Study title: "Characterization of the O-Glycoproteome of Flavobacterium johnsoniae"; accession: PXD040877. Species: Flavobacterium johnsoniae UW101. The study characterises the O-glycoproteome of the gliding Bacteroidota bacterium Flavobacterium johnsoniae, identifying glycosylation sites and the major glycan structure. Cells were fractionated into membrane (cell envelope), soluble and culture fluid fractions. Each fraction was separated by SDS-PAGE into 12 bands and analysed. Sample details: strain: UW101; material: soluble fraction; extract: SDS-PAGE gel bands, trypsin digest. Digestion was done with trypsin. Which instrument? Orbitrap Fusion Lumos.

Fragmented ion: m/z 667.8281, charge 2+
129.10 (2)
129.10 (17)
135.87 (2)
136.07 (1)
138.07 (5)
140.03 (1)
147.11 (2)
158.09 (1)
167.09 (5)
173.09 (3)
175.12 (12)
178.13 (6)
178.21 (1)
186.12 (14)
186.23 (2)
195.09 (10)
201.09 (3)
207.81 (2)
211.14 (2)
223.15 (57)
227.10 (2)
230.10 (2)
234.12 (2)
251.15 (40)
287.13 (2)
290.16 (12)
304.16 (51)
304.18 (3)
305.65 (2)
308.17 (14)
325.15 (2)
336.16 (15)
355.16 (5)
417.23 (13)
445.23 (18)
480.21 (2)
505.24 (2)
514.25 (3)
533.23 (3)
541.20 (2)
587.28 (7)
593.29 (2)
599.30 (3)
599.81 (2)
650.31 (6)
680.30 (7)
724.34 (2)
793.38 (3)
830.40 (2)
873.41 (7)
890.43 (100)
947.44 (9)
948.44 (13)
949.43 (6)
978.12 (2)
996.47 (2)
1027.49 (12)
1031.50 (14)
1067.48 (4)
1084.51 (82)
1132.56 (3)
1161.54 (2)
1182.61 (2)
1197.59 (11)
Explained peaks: {"y1 +R": 175.12, "y2 +E": 304.16, "y4 +ND": 533.23, "y5 +F": 680.30, "y6 +L": 793.38, "y7 +P": 890.43, "y8 +H": 1027.49, "y8(2+)": 514.25, "y9 +G": 1084.51, "y10 +I": 1197.59, "y10(2+)": 599.30, "b2 +HI": 251.15, "b3 +G": 308.17, "b4 +H": 445.23, "b9": 1031.50, "y1-NH3": 158.09, "y2-NH3": 287.13, "y7-NH3": 873.41, "y8-H2O(2+)": 505.24, "y9-NH3": 1067.48, "b3-H2O": 290.16, "a2": 223.15, "a4": 417.23, "int. GH-CO": 167.09, "int. GH": 195.09, "int. PL": 211.14, "int. PLFND": 587.28}
Top hit: HIGHPLFNDER
Reliability: very strong, 99%
Molecular formula: C59H87N19O17 | Share of listed intensity explained: 77% | Cleavages seen: 9 of 10 | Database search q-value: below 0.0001 | From protein: Pseudouridine synthase (Fjoh_2620, A5FGL6) | Organism: Flavobacterium johnsoniae